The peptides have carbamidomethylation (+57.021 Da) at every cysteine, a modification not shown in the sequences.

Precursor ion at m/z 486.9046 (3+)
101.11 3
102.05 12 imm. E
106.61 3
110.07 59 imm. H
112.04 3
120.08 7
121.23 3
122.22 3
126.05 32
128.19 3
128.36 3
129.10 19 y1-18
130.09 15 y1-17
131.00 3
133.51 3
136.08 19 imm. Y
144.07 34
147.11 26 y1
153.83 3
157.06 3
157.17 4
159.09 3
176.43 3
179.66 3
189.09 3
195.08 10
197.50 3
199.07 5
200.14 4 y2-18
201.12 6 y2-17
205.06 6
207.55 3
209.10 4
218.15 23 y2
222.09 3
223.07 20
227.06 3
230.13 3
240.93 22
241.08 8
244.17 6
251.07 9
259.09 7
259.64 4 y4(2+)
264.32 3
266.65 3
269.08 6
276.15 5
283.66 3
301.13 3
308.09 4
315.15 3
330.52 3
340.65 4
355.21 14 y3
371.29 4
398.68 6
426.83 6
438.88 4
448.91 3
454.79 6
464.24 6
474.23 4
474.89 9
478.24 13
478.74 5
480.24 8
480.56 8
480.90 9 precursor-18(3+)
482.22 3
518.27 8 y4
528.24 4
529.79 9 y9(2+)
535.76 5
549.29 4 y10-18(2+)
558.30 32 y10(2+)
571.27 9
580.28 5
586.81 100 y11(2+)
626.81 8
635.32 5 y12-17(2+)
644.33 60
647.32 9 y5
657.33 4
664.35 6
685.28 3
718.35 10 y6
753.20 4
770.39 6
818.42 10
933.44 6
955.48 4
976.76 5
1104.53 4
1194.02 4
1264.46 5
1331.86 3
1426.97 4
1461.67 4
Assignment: [+43.0058]-ENGGARLAEYHAK
Confidence in the match: very strong
Calculated monoisotopic mass: 1457.7011 Da
Intensity explained: 43%
Cleavages seen: 9 of 12
Species: Homo sapiens
Precursor neutral mass: 1457.692 Da
Order not shown by the fragments: E1-N2, A5-L7

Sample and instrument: Material from Homo sapiens was analysed. Digestion: trypsin. Fragmentation type: HCD.